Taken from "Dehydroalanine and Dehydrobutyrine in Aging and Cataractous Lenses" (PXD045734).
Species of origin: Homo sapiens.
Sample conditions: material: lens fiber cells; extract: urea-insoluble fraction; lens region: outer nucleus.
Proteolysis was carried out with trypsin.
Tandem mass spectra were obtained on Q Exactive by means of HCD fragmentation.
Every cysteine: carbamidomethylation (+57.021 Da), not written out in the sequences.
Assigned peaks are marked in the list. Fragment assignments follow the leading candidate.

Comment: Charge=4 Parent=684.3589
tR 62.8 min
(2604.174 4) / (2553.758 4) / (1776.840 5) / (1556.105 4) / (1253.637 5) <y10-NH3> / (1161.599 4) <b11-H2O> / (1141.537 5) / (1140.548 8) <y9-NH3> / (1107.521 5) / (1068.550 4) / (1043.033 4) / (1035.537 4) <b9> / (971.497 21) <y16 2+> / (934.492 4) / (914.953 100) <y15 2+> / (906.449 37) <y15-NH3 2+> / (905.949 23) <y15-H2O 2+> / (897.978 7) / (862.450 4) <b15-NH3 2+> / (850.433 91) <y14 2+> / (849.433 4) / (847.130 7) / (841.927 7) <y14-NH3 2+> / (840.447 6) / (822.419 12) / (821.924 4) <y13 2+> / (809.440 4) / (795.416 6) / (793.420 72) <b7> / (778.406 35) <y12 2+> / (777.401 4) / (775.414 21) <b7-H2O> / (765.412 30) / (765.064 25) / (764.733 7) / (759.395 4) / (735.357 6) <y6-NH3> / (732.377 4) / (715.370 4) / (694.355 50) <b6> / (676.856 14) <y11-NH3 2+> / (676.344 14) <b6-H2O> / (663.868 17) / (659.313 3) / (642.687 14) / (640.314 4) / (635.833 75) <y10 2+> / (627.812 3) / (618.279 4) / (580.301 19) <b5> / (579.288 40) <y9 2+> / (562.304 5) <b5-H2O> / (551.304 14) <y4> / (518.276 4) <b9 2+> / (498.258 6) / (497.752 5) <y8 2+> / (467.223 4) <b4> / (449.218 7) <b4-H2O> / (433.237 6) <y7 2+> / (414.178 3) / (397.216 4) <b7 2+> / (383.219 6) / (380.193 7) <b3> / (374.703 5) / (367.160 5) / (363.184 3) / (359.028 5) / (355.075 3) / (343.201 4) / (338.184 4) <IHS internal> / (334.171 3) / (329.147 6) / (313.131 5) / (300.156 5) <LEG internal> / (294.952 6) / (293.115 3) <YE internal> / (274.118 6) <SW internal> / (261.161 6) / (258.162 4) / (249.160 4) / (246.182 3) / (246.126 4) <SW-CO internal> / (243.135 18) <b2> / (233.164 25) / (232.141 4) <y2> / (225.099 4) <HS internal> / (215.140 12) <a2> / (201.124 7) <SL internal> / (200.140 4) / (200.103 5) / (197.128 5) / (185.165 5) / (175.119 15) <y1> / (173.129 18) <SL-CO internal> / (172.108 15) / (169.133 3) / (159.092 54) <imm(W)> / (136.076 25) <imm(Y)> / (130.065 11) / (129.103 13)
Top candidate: EIHSLNVLEGSWVLYELSNYRGR, probability 99%
Mods: none
Precursor mass error: +7.0 ppm
Intensity explained: 70%
Bond coverage: 17 of 22
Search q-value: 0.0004
Source protein: Gamma-crystallin D (CRYGD, P07320)
Position in protein: 120-142
Protein's organism: Homo sapiens
Cleavage: one end was not made by the enzyme
Order not fixed by the main ion series: E1-I2, W12-V13, L17-N19, Y20-R21